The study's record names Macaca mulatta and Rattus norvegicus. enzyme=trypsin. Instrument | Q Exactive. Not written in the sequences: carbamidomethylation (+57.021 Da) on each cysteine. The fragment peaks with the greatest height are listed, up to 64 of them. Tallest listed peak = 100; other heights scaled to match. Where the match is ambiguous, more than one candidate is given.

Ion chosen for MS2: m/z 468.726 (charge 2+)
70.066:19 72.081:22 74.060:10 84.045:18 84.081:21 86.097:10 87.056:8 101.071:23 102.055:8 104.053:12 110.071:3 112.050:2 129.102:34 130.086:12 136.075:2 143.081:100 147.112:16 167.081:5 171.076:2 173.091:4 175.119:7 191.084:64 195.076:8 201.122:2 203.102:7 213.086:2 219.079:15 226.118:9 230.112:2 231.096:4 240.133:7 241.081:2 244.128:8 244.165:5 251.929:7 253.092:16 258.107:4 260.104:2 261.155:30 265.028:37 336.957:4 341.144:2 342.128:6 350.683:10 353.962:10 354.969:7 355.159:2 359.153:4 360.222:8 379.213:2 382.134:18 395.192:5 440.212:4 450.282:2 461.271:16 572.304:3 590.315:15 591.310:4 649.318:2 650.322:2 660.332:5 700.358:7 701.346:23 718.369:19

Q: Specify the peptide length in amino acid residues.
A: The peptide is 8 residues long.

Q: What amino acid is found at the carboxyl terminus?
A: K (lysine).

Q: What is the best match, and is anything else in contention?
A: SMQETVNK
P(correct): 99%
Not ruled out: none found

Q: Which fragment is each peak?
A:
72.081: imm. V
74.060: imm. T
84.045: imm. E-H2O
84.081: imm. K-NH3
87.056: imm. N
101.071: imm. Q
102.055: imm. E
104.053: imm. M
129.102: y1-H2O
130.086: y1-NH3
147.112: y1
191.084: a2
219.079: b2
244.128: y2-NH3
261.155: y2
341.144: internal-QET-H2O
350.683: y6-H2O²⁺
359.153: internal-QET
360.222: y3
461.271: y4
572.304: y5-H2O
590.315: y5
700.358: y6-H2O
701.346: y6-NH3
718.369: y6

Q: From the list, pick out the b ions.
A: b2.